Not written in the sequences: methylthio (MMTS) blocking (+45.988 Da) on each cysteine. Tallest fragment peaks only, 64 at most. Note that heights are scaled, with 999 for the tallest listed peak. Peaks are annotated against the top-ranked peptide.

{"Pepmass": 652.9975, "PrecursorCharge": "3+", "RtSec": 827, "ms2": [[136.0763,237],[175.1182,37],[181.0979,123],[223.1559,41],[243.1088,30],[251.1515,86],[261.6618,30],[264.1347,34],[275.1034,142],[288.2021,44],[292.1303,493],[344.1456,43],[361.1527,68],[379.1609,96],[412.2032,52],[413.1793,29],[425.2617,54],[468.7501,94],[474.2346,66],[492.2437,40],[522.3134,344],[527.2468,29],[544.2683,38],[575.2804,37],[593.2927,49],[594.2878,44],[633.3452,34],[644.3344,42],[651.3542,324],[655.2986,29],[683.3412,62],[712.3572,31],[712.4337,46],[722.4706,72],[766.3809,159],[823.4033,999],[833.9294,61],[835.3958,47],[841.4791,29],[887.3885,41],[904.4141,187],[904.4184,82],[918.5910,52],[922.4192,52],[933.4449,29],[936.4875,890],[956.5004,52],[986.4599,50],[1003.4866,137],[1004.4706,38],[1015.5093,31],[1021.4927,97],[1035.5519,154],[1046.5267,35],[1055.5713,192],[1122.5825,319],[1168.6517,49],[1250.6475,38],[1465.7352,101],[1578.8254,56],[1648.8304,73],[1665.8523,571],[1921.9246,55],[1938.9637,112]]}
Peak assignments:
m/z 136.0763: immonium Y
m/z 175.1182: y1
m/z 223.1559: int(HL-CO)
m/z 243.1088: int(NQ)
m/z 251.1515: int(HL)
m/z 261.6618: y4 2+
m/z 264.1347: a2
m/z 275.1034: b2-NH3
m/z 288.2021: y2
m/z 292.1303: b2
m/z 361.1527: b3-H2O
m/z 379.1609: b3
m/z 412.2032: y7 2+
m/z 425.2617: y3
m/z 468.7501: y8 2+
m/z 474.2346: b4-H2O
m/z 492.2437: b4
m/z 522.3134: y4
m/z 575.2804: b5-H2O
m/z 593.2927: b5
m/z 633.3452: y5-H2O
m/z 651.3542: y5
m/z 766.3809: y6
m/z 823.4033: y7
m/z 835.3958: b7
m/z 904.4141: b8-H2O
m/z 922.4192: b8
m/z 936.4875: y8
m/z 1003.4866: b9-H2O
m/z 1004.4706: b9-NH3
m/z 1021.4927: b9
m/z 1035.5519: y9
m/z 1122.5825: y10
m/z 1250.6475: y11
m/z 1465.7352: y13
m/z 1578.8254: y14
m/z 1648.8304: y15-NH3
m/z 1665.8523: y15
Match: YQSLTNQSVLGDEPHLR (0.99)
Chemical formula: C84H133N25O29; Calculated mass: 1955.9701 Da; Error: +0.3 ppm; Bond coverage: 15 of 16; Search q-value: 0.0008; Precursor neutral mass: 1955.971 Da

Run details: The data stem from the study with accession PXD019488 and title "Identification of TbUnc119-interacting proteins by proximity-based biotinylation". In terms of species, the sample is from Trypanosoma brucei. Experimental condition: strain: procyclic form; material: cells; genotype: N-terminal BioID2 fusion of TbUnc119 (3HA-BioID2-TbUnc119), cumate-inducible; treatment: proximity biotinylation bait: TbUnc119; extract: streptavidin affinity-purified biotinylated proteins, on-bead trypsin digest. Digestion enzyme: trypsin. Instrument used: TripleTOF 5600.